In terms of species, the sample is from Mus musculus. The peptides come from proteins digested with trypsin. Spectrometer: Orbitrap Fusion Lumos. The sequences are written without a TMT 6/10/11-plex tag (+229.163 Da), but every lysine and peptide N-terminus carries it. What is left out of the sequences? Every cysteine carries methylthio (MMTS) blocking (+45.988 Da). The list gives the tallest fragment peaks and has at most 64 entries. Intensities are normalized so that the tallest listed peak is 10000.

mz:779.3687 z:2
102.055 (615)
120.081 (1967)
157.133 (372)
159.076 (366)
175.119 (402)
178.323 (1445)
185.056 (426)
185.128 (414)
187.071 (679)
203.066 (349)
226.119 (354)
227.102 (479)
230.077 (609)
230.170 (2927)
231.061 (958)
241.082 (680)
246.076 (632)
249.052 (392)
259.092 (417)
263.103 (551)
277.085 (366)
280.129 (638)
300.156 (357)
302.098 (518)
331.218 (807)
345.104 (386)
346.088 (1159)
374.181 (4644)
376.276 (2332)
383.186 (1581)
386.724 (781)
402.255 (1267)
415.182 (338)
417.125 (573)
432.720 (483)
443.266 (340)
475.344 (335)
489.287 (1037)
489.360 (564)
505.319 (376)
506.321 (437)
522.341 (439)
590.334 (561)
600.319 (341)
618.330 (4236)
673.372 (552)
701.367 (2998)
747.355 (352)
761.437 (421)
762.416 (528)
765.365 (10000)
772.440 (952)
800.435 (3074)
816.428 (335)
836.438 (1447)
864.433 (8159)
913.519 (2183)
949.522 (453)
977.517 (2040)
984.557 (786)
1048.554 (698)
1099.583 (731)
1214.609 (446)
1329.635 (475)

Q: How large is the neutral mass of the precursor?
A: Evaluating 2 × (m/z − 1.00728) gives 1556.723 Da.

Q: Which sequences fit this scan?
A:
1. TASEM(ox)VLADDNF: 0.99

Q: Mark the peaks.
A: 280.129 y2; 331.218 b1; 402.255 b2; 489.287 b3; 618.330 b4; 765.365 b5; 864.433 b6; 977.517 b7; 1048.554 b8; 263.103 y2-NH3; 600.319 b4-H2O; 701.367 b5-CH4SO; 747.355 b5-H2O; 800.435 b6-CH4SO; 913.519 b7-CH4SO; 984.557 b8-CH4SO; 1099.583 b9-CH4SO; 1214.609 b10-CH4SO; 590.334 a4; 836.438 a6; 949.522 a7; 157.133 int. LA-CO; 159.076 int. AS; 185.128 int. LA; 187.071 int. AD; 203.066 int. DD-CO; 230.077 int. DN; 231.061 int. DD; 277.085 int. EM(ox); 300.156 int. LAD; 302.098 int. ADD; 345.104 int. DDN; 415.182 int. LADD; 102.055 imm. E; 120.081 imm. F; 230.170 whole tag